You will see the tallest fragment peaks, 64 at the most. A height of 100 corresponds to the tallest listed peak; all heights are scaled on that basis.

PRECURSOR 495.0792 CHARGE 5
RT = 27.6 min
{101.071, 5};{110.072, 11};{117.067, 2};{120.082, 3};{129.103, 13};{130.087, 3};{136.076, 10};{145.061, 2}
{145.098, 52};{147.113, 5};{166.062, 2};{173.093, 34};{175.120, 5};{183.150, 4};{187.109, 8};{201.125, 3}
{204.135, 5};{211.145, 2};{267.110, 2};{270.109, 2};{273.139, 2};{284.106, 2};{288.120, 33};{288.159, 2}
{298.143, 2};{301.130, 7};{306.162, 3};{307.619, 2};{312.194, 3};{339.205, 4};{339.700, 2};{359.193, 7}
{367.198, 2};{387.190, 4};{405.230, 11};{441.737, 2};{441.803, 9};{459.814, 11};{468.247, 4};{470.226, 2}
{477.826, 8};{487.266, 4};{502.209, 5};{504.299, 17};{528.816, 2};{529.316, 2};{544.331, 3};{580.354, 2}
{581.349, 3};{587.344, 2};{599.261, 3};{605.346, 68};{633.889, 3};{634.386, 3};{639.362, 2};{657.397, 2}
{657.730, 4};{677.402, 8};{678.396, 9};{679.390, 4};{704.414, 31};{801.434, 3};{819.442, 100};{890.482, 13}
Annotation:
110.072  immonium H
129.103  y1-H2O+
130.087  y1-NH3+
136.076  immonium Y
147.113  y1+
187.109  y2-NH3+
204.135  y2+
273.139  a2+
301.130  b2+
339.700  y6++
367.198  y3+
468.247  y4+
502.209  b4+
528.816  y9++
529.316  y9++ iso1
544.331  y14+++
587.344  y15+++
599.261  b5+
633.889  y11++
634.386  y11++ iso1
657.397  y17+++
657.730  y17+++ iso1
Candidate: YHSNPIEHVKPIHIKPLTYGK
Reliability: fairly high, 90%
Mass error: +4.5 ppm
Matched intensity: 17%
Source protein: Ubiquinone biosynthesis protein COQ9, mitochondrial (COQ9, Q05779)
Residues: 17-37
Residues the ladder does not order: Y1-H2, S3-N4, H8-K10, P11-I12, H13-K15, P16-L17

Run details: The biological source of the sample is Saccharomyces cerevisiae. Digested with trypsin. These are HCD spectra.